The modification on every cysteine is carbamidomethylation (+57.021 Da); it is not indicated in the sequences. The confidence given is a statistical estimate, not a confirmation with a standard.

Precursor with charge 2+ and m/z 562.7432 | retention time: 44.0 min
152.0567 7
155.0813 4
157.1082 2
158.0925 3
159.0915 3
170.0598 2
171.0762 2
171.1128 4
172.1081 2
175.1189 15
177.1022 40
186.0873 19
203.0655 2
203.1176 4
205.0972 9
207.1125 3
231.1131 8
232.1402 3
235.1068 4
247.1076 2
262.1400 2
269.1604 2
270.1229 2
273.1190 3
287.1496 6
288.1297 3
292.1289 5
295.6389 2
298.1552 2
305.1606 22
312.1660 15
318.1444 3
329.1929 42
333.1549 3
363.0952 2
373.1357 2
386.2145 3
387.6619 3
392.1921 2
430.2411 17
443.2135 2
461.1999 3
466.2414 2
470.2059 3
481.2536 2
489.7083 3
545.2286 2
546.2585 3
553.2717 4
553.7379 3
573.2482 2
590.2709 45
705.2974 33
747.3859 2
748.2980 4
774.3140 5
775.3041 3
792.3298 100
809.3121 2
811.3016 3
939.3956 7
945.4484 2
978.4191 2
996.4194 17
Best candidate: GAGFSDCTPGR (confidence 99%)
Elemental formula: C45H69N15O17S; Theoretical neutral mass: 1123.4717 Da; Matched intensity: 82%; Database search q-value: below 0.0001; Protein's organism: Ruegeria pomeroyi; Neutral mass: 1123.472 Da; Residues whose order the peaks leave open: G1-A2
Ion assignments: 155.0813 is int PG; 157.1082 is y1-H2O+; 158.0925 is a3+; 175.1189 is y1+; 177.1022 is int GF-CO; 186.0873 is b3+; 203.0655 is int SD; 205.0972 is int GF; 207.1125 is int FS-CO; 232.1402 is y2+; 235.1068 is int FS; 292.1289 is int GFS; 295.6389 is y5++; 305.1606 is a4+; 312.1660 is y3-NH3+; 329.1929 is y3+; 333.1549 is b4+; 363.0952 is int SDC; 387.6619 is y7-H2O++; 430.2411 is y4+; 461.1999 is y8-H2O++; 470.2059 is y8++; 489.7083 is y9-H2O++; 553.7379 is precursor-H2O++; 573.2482 is y5-NH3+; 590.2709 is y5+; 705.2974 is y6+; 774.3140 is y7-H2O+; 775.3041 is y7-NH3+; 792.3298 is y7+; 939.3956 is y8+; 996.4194 is y9+

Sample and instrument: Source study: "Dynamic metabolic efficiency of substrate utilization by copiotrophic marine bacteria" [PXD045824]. Species in the dataset: Alteromonas macleodii and Ruegeria pomeroyi DSS-3. The sample: strain: DSS-3; material: cells; medium: glucose + acetate. Enzyme used for proteolysis: trypsin. Instrument used: Orbitrap Fusion.